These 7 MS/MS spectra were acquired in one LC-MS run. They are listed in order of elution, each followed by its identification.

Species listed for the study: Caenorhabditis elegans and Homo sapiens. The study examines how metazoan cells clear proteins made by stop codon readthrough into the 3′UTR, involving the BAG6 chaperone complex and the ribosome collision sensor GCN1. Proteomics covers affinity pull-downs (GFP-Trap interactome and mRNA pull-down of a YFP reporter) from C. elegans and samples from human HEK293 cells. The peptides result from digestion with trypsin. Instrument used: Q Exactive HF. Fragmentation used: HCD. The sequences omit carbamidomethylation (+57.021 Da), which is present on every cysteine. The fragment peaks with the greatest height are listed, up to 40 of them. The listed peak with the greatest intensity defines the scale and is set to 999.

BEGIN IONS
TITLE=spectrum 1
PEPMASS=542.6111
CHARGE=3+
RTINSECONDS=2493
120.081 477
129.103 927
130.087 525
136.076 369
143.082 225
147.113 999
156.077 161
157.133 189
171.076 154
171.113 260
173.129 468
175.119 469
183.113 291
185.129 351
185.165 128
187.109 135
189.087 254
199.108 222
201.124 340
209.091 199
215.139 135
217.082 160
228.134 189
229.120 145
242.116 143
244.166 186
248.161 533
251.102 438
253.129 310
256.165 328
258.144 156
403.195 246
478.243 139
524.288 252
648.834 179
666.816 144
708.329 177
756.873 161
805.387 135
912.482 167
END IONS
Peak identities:
147.113 → y1
248.161 → y2
912.482 → y8
648.834 → y13 2+
756.873 → y15 2+
201.124 → b2
129.103 → y1-H2O
130.087 → y1-NH3
183.113 → b2-H2O
173.129 → a2
First choice: ISEGGGNVHEGEVITK [0.90]
Molecular formula: C68H112N20O26 | Error: +3.6 ppm | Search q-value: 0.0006 | Source protein: Uridine diphosphate glucose pyrophosphatase NUDT14 (C50F4.16, Q95ZW9) | Taxon: Caenorhabditis elegans | Residues the ladder does not order: G4-V8, H9-I14

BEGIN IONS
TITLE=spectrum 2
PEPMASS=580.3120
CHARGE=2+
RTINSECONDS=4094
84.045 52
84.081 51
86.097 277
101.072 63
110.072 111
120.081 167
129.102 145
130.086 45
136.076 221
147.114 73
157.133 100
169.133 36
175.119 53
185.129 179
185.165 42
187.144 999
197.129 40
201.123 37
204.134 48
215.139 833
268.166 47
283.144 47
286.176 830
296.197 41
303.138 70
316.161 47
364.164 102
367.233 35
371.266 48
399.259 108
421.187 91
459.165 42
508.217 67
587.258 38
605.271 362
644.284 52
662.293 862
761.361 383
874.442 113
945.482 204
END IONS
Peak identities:
147.114 → y1
204.134 → y2
364.164 → y3
421.187 → y4
508.217 → y5
605.271 → y6
303.138 → y6 2+
662.293 → y7
761.361 → y8
874.442 → y9
945.482 → y10
215.139 → b2
286.176 → b3
399.259 → b4
129.102 → y1-H2O
130.086 → y1-NH3
587.258 → y6-H2O
644.284 → y7-H2O
197.129 → b2-H2O
268.166 → b3-H2O
187.144 → a2
371.266 → a4
157.133 → LA-CO internal
185.129 → LA internal
367.233 → LVGP internal
459.165 → PSGCG internal
84.081 → K-NH3 immonium
86.097 → L/I immonium
First choice: TLALVGPSGCGK [0.99]
Molecular formula: C49H86N14O16S | Error: +2.4 ppm | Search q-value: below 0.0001 | Residues the ladder does not order: T1-L2

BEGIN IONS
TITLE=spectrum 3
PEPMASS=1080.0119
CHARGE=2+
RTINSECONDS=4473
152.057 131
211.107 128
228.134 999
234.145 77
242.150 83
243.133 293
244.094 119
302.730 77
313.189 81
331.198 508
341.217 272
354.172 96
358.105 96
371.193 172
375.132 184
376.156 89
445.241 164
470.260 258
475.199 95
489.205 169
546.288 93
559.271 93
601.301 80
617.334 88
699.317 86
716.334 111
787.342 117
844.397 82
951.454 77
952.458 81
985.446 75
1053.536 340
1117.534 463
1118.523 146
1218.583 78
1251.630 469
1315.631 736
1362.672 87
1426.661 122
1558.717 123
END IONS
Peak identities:
234.145 → y2
331.198 → y3
445.241 → y4
546.288 → y5
1117.534 → y10
559.271 → y10 2+
1218.583 → y11
1315.631 → y12
1558.717 → y14
228.134 → b2
341.217 → b3
470.260 → b4
601.301 → b5
716.334 → b6
844.397 → b7
313.189 → y3-H2O
1053.536 → y10-CH4SO
1251.630 → y12-CH4SO
1426.661 → y13-NH3
211.107 → b2-NH3
242.150 → QL internal
243.133 → LE internal
244.094 → DQ internal
371.193 → QLE internal
375.132 → MDQ internal
475.199 → QQM[Oxidation]A internal
489.205 → LEMD internal
699.317 → PTPQQM[Oxidation] internal
First choice: VQLEMDQPTPQQM[Oxidation]ATNPSK [0.99]
Molecular formula: C89H147N25O33S2 | Error: +2.7 ppm | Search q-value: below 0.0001 | Source protein: Dystroglycan 1 (dgn-1, Q22629) | Taxon: Caenorhabditis elegans | Residues the ladder does not order: V1-Q2, P10-A14, S18-K19

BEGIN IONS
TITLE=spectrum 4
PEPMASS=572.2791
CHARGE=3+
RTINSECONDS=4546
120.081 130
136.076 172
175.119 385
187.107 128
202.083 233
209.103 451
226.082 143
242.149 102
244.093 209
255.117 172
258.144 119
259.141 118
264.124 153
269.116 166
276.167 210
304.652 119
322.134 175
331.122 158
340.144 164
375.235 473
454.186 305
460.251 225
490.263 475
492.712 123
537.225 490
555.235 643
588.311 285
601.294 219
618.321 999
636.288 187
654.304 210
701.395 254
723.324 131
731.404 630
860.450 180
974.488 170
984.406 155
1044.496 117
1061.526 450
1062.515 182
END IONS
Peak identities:
175.119 → y1
276.167 → y2
375.235 → y3
490.263 → y4
618.321 → y5
731.404 → y6
860.450 → y7
974.488 → y8
1061.526 → y9
209.103 → b2
340.144 → b3
454.186 → b4
555.235 → b5
654.304 → b6
492.712 → b9 2+
259.141 → y2-NH3
601.294 → y5-NH3
1044.496 → y9-NH3
322.134 → b3-H2O
537.225 → b5-H2O
269.116 → b5-H2O 2+
636.288 → b6-H2O
723.324 → b7-H2O
187.107 → VS internal
202.083 → SN internal
226.082 → NE-H2O internal
242.149 → LQ internal
244.093 → NE internal
First choice: HAMNTVSNELQDVTR [0.99]
Molecular formula: C69H115N23O26S | Error: +2.9 ppm | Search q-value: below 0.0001 | Source protein: Vesicle-trafficking protein SEC22b (sec-22, Q94241) | Taxon: Caenorhabditis elegans | Residues the ladder does not order: H1-A2

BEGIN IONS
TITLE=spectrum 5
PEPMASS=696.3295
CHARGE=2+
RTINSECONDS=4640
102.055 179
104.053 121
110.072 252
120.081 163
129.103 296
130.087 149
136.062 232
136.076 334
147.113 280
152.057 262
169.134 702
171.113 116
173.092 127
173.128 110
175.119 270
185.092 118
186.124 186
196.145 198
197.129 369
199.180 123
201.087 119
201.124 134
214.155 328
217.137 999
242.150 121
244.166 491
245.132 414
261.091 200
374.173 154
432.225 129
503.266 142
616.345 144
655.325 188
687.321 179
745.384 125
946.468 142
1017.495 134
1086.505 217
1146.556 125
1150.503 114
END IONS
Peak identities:
175.119 → y1
432.225 → y3
616.345 → y5
745.384 → y6
1150.503 → y9
242.150 → b2
1086.505 → y9-CH4SO
214.155 → a2
687.321 → parent-H2O 2+
102.055 → E immonium
104.053 → M immonium
First choice: QIEEM[Oxidation]EALQER [0.99]
Molecular formula: C56H94N16O23S | Error: +3.3 ppm | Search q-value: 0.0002 | Source protein: Protein containing ALS2cr12 (ALS2CR12) signature (ddn-1, Q95Q93) | Taxon: Caenorhabditis elegans | Residues the ladder does not order: Q1-I2, E3-M5, A7-L8, Q9-E10

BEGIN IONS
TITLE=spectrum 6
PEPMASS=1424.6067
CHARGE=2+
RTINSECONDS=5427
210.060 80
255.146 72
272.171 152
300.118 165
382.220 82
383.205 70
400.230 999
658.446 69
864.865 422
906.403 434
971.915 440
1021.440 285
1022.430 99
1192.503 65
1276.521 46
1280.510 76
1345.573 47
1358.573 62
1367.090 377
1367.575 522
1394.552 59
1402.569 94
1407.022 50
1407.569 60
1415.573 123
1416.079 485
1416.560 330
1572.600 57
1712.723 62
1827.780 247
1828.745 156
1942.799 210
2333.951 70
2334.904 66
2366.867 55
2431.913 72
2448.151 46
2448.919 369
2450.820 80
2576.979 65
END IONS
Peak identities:
272.171 → y2
400.230 → y3
906.403 → y7
1021.440 → y8
1280.510 → y11
1572.600 → y13
864.865 → y14 2+
1192.503 → y21 2+
1367.090 → y24 2+
1712.723 → b16
1827.780 → b17
1942.799 → b18
971.915 → b18 2+
2333.951 → b21
2576.979 → b23
255.146 → y2-NH3
382.220 → y3-H2O
383.205 → y3-NH3
1358.573 → y24-NH3 2+
300.118 → b3-H2O
2431.913 → b22-NH3
1415.573 → parent-H2O 2+
1416.079 → parent-NH3 2+
First choice: DTTFPATGDVDRYESGDDNNYDQPR [0.90]
Molecular formula: C118H170N34O49 | Error: +4.7 ppm | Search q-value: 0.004 | Source protein: Peroxisomal catalase 1 (ctl-2, Q27487) | Taxon: Caenorhabditis elegans | Residues the ladder does not order: T2-F4, P5-D11, Y13-E14, S15-G16, N19-Y21, P24-R25

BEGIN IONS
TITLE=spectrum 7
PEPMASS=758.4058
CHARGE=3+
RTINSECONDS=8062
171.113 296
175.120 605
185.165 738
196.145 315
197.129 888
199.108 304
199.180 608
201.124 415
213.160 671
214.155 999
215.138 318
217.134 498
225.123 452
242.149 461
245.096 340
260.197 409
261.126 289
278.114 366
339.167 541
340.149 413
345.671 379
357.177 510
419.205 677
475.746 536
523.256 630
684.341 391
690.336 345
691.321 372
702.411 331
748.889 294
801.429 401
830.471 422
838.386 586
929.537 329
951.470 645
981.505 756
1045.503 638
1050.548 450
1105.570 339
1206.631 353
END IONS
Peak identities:
260.197 → y2
702.411 → y6
830.471 → y7
929.537 → y8
1206.631 → y10
242.149 → b2
225.123 → b2-NH3
690.336 → b6-H2O
691.321 → b6-NH3
345.671 → b6-H2O 2+
838.386 → b7-NH3
419.205 → b7-H2O 2+
951.470 → b8-NH3
475.746 → b8-H2O 2+
1050.548 → b9-NH3
214.155 → a2
185.165 → LV-CO internal
197.129 → LT-H2O internal
213.160 → LV internal
215.138 → LT internal
278.114 → YN internal
339.167 → VQE-H2O internal
357.177 → VQE internal
First choice: QLTNNHFLVYNVQEAELIK [0.90]
Molecular formula: C103H161N27O31 | Error: +4.6 ppm | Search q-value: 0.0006 | Source protein: CUB_2 domain-containing protein (B0024.4, Q17420) | Taxon: Caenorhabditis elegans | Residues the ladder does not order: Q1-L2, T3-V9, Y10-N11, E14-L17, I18-K19